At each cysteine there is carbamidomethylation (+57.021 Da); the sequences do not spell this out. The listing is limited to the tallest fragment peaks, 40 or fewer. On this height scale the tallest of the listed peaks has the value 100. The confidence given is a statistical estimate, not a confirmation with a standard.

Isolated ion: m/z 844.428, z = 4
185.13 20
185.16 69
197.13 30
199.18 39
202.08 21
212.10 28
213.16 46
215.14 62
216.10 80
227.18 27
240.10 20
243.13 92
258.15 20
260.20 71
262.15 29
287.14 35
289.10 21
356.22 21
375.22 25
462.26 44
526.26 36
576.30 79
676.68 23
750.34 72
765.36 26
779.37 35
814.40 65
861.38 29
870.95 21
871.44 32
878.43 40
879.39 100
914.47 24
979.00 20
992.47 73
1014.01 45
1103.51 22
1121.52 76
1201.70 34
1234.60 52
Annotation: [(185.16, "a2"), (213.16, "b2"), (258.15, "int SGI"), (260.20, "y2"), (287.14, "int SQA"), (375.22, "y3"), (462.26, "y4"), (526.26, "int PNGEK"), (576.30, "y5"), (814.40, "b15^2"), (870.95, "b16^2"), (871.44, "b16^2 iso1"), (914.47, "b17^2"), (1014.01, "b19^2")]
Hits:
- IVKPNGEKPDEFESGISQALLE[+14.0157]LE[+14.0157]M[+15.9949]NSDLK [0.35]
- something else [0.65]
Neutral mass: 3373.683 Da

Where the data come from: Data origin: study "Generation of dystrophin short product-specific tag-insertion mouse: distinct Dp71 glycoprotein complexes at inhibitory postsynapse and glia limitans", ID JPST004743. Origin (species): Mus musculus. Digestion enzyme: trypsin. Peptides were fragmented with HCD and the spectra were recorded on Q Exactive.